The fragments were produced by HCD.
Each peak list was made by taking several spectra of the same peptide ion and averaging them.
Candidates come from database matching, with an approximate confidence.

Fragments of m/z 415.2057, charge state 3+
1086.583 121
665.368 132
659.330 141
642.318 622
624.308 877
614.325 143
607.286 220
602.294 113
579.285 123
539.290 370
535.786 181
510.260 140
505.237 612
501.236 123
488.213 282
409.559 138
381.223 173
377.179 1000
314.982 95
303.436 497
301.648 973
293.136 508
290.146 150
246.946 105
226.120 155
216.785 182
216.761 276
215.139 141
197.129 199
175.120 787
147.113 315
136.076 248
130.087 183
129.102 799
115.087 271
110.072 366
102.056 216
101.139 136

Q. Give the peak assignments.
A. 102.056 = a1; 175.120 = y1; 215.139 = a2; 226.120 = int. PQ; 290.146 = y2; 293.136 = y5-17^2+; 301.648 = y5^2+; 377.179 = y3; 381.223 = b3-18; 488.213 = y4-17; 501.236 = y8^2+; 505.237 = y4; 602.294 = y5; 614.325 = a5; 624.308 = b5-18; 642.318 = b5

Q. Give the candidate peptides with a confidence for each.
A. EIRENPQSDR
Probability: 0.99
Not ruled out: none close

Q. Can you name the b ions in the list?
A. b5.

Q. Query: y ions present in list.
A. y1, y2, y3, y4, y5 and y8.